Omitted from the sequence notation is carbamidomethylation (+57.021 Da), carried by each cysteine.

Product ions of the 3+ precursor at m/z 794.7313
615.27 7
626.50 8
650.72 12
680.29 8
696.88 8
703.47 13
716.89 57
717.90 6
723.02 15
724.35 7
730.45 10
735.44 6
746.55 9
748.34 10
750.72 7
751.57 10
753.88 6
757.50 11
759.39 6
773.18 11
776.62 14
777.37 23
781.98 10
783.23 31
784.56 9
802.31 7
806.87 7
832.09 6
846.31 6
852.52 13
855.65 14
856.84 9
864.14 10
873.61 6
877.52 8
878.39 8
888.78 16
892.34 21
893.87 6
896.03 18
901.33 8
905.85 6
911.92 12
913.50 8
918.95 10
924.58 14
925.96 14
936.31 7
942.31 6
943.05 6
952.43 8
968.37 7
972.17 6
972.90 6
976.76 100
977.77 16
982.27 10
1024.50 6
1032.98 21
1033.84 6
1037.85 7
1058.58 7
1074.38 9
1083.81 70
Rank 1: SETITEEELVGLMNKFVEDAK
P(correct): 90%
Modified residues: none; Calculated mass: 2381.1672 Da; Precursor error: +2.0 ppm; Share of listed intensity explained: 33%; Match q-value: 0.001; Precursor neutral mass: 2381.172 Da; Stretches of unproven order: S1-E2, E6-V10, G11-M13, N14-K21
Fragment ions:
615.27 7 ?
626.50 8 y11++
650.72 12 ?
680.29 8 ?
696.88 8 ?
703.47 13 ?
716.89 57 b13++
717.90 6 ?
723.02 15 ?
724.35 7 ?
730.45 10 ?
735.44 6 ?
746.55 9 ?
748.34 10 ?
750.72 7 ?
751.57 10 ?
753.88 6 ?
757.50 11 ?
759.39 6 ?
773.18 11 ?
776.62 14 ?
777.37 23 ?
781.98 10 ?
783.23 31 ?
784.56 9 ?
802.31 7 ?
806.87 7 ?
832.09 6 ?
846.31 6 ?
852.52 13 ?
855.65 14 ?
856.84 9 ?
864.14 10 ?
873.61 6 ?
877.52 8 ?
878.39 8 ?
888.78 16 ?
892.34 21 ?
893.87 6 ?
896.03 18 ?
901.33 8 b8-H2O+
905.85 6 ?
911.92 12 ?
913.50 8 ?
918.95 10 ?
924.58 14 ?
925.96 14 y16++
936.31 7 ?
942.31 6 ?
943.05 6 ?
952.43 8 ?
968.37 7 ?
972.17 6 ?
972.90 6 ?
976.76 100 y17++
977.77 16 ?
982.27 10 ?
1024.50 6 ?
1032.98 21 y18++
1033.84 6 ?
1037.85 7 ?
1058.58 7 ?
1074.38 9 ?
1083.81 70 y19++

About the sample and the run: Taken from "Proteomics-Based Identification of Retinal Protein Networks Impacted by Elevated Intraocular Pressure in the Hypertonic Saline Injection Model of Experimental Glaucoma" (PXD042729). Source organism: Rattus norvegicus. The study asks how elevated intraocular pressure changes the retina proteome in a rat model of glaucoma. Ocular hypertension was induced in male retired breeder Brown Norway rats by hypertonic saline injection into an episcleral vein, and retinae were collected three weeks later. These were compared with normotensive control retinae by label-free shotgun proteomics, with selected proteins verified by targeted PRM. Proteins were digested with trypsin. Instrument used: LTQ Orbitrap Velos. Fragments were measured at unit resolution, so match them within 0.5 m/z.